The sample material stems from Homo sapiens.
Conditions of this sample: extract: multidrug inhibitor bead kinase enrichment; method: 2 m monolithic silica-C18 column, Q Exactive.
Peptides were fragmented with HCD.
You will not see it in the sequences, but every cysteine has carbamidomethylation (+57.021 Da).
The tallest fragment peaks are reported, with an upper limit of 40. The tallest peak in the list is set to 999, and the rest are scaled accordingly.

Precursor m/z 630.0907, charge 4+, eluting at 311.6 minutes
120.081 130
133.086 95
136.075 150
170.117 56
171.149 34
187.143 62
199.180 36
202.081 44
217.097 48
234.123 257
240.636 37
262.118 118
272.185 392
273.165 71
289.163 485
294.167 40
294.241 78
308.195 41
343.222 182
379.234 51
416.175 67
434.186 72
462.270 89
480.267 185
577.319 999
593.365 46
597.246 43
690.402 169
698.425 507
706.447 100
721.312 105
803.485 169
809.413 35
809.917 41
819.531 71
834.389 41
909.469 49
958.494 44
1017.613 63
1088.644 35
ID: NFTTQELSSNPPLATILIPPHAR
How sure: fairly high, 90%
Matched intensity: 65%
Order not fixed by the main ion series: N1-F2, T3-E6, S8-N10, P11-L13, T15-I16, P20-R23
Annotated peaks: y4 at 480.27; y4^2+ at 240.64; y5 at 577.32; y5^2+ at 289.16; y6 at 690.40; y7 at 803.49; y9 at 1017.61; y10 at 1088.64; y13^2+ at 698.43; b2 at 262.12; b6 at 721.31; b7 at 834.39; a2 at 234.12; int(SN) at 202.08; int(PPL) at 308.20; int(PPLA) at 379.23; int(PPLATI) at 593.37; F immonium at 120.08